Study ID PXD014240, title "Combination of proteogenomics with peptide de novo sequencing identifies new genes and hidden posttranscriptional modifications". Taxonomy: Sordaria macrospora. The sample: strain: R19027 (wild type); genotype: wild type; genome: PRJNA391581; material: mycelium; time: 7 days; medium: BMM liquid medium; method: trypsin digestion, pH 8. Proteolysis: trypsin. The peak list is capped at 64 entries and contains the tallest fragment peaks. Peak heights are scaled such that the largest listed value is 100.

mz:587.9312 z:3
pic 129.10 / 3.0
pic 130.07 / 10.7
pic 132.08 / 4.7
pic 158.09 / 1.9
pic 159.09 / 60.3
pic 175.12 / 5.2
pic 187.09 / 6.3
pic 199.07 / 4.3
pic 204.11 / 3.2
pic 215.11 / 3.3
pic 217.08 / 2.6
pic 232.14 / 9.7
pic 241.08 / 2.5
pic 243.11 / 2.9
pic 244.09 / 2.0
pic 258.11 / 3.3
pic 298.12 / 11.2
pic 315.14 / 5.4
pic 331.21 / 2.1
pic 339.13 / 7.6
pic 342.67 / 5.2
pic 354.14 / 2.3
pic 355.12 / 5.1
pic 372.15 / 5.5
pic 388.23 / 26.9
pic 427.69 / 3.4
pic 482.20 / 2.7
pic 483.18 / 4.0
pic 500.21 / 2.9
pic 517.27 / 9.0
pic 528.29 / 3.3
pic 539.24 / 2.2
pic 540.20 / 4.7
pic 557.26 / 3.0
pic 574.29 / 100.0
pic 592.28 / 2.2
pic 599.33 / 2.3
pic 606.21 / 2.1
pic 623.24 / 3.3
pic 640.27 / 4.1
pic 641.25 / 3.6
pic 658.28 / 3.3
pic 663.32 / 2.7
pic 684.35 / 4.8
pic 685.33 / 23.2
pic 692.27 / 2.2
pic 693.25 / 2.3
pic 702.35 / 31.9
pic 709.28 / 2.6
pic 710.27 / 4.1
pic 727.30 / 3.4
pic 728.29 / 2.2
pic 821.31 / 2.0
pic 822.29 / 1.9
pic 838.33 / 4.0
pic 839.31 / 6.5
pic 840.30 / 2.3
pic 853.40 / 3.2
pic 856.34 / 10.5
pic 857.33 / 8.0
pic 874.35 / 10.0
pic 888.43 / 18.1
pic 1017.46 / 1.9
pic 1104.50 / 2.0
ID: QENQGTSEWQGEGVGR
Est. probability: 99%
PTMs: none; Elemental formula: C71H108N24O29; Calculated monoisotopic mass: 1760.7714 Da; Error: +0.2 ppm; Backbone bonds with an ion: 12 of 15; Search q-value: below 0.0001; Protein's organism: Sordaria macrospora; Order not shown by the fragments: Q1-E2, G5-T6, S7-E8
Peak assignments: {"y1-NH3": 158.09, "imm(W)": 159.09, "y1": 175.12, "SE-H2O internal": 199.07, "y2-NH3": 215.11, "SE internal": 217.08, "y2": 232.14, "b2-NH3": 241.08, "NQ internal": 243.11, "EN internal": 244.09, "b2": 258.11, "y3": 331.21, "y7-H2O^2": 342.67, "b3-H2O": 354.14, "b3": 372.15, "y4": 388.23, "b4-H2O": 482.20, "b4-NH3": 483.18, "b4": 500.21, "y5": 517.27, "b5-NH3": 540.20, "y6": 574.29, "b6-H2O": 640.27, "b6-NH3": 641.25, "b6": 658.28, "y7-H2O": 684.35, "y7-NH3": 685.33, "y7": 702.35, "b7-H2O": 727.30, "b7-NH3": 728.29, "b8-H2O": 856.34, "b8-NH3": 857.33, "b8": 874.35, "y8": 888.43, "y10": 1104.50}